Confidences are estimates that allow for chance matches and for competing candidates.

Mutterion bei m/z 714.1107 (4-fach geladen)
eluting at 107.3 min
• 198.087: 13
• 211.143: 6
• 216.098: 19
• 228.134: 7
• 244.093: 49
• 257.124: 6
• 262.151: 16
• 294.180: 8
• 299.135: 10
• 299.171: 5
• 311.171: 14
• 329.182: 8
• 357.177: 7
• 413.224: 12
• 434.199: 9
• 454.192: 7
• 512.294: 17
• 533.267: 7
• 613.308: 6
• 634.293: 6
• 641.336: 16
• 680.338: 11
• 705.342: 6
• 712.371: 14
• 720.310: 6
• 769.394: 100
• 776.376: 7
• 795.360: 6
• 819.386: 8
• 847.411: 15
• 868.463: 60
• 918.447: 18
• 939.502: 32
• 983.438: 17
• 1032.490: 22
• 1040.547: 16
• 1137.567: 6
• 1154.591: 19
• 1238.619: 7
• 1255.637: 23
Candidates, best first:
1) GDALNAAYYHVVNPLTNTAVGAEVTHR (90%)
Modified residues: none
Precursor error: -2.4 ppm
Cleavages seen: 12 of 26
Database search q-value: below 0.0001
Precursor neutral mass: 2852.414 Da
Fragment matches:
211.143 → internal PL
216.098 → a3
228.134 → internal LN
244.093 → b3
257.124 → internal NAA
299.171 → internal ALN
311.171 → internal VNP
329.182 → a4
357.177 → b4
413.224 → y3
454.192 → b5-17
512.294 → y4
641.336 → y5
712.371 → y6
769.394 → y7
868.463 → y8
939.502 → y9
1040.547 → y10
1137.567 → y11-17
1154.591 → y11
1238.619 → y12-17
1255.637 → y12

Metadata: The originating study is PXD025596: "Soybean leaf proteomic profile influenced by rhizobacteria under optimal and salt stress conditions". Sample origin: Glycine max. Sample conditions: material: leaf; setting: growth chamber, vermiculite; time: 28 days after planting. Digestion was done with trypsin. MS instrument: Q Exactive HF.